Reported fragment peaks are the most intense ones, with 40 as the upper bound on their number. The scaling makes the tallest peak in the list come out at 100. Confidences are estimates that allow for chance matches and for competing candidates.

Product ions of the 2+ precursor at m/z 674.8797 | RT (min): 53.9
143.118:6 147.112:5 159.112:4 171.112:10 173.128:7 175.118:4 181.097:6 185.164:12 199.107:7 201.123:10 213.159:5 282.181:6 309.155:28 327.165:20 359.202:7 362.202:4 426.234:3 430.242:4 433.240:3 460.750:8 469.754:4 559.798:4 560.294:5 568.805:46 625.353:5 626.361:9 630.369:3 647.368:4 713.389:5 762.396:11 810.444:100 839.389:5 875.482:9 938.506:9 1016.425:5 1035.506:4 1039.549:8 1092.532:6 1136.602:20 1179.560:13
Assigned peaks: [(175.118, "y1"), (359.202, "y3"), (430.242, "y4"), (626.361, "y6"), (713.389, "y7"), (810.444, "y8"), (938.506, "y9"), (469.754, "y9 2+"), (1039.549, "y10"), (1136.602, "y11"), (568.805, "y11 2+"), (625.353, "y12 2+"), (213.159, "b2"), (460.750, "y9-H2O 2+"), (559.798, "y11-H2O 2+"), (560.294, "y11-NH3 2+"), (185.164, "a2"), (143.118, "internal VA-CO"), (171.112, "internal VA"), (181.097, "internal PT-H2O"), (199.107, "internal PT"), (309.155, "internal PTQ-H2O"), (327.165, "internal PTQ")]
Peptide: VLPTQPSPVAPSR - confident
PTMs: none; Monoisotopic mass: 1347.7510 Da; Explained intensity: 76%

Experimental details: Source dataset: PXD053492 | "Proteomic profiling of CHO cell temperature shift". Organism of origin: Cricetulus griseus. The sample: strain: CHO-K1 (monoclonal antibody producing); material: cells; medium: SFM-II; treatment: temperature shift to 31 °C. Cleavage enzyme: trypsin. How were the spectra acquired? On Orbitrap Eclipse, using HCD.